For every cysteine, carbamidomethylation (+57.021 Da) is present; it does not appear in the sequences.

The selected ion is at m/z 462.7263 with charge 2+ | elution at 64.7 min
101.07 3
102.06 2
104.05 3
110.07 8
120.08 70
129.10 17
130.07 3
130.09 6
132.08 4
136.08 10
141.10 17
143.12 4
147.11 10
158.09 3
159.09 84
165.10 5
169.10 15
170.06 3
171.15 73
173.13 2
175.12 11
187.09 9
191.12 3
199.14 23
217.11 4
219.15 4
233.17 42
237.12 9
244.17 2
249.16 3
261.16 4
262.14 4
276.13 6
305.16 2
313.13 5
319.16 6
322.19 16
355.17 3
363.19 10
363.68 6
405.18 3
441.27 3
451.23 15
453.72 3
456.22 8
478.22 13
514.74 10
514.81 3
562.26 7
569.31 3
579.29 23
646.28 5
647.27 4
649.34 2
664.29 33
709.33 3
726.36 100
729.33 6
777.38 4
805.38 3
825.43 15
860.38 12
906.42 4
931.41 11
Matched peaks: 102.06 is immonium E, 120.08 is immonium F, 129.10 is y1-H2O, 130.09 is y1-NH3, 147.11 is y1, 159.09 is immonium W, 233.17 is a2, 261.16 is b2, 363.19 is y3, 478.22 is y4, 562.26 is b4, 646.28 is y5-H2O, 647.27 is y5-NH3, 664.29 is y5, 777.38 is y6
Assignment: FIWN[Deamidated]SEK
P(correct): 85%
Molecular formula: C44H61N9O13 | Calculated monoisotopic mass: 923.4389 Da | Bonds covered: 5 of 6 | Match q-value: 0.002 | Protein: Sodium/potassium-transporting ATPase subunit beta-1 (Atp1b1, P14094) | Residues: 15-21 | Taxon: Mus musculus | Observed mass: 923.438 Da

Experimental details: The sample is from Mus musculus. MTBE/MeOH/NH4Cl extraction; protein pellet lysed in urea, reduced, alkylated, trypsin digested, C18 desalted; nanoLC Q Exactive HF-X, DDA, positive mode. Recorded for this sample: genotype: wild type; health: healthy. Peptides were produced with trypsin as the protease. Precursors were fragmented using HCD; instrument: Q Exactive HF-X.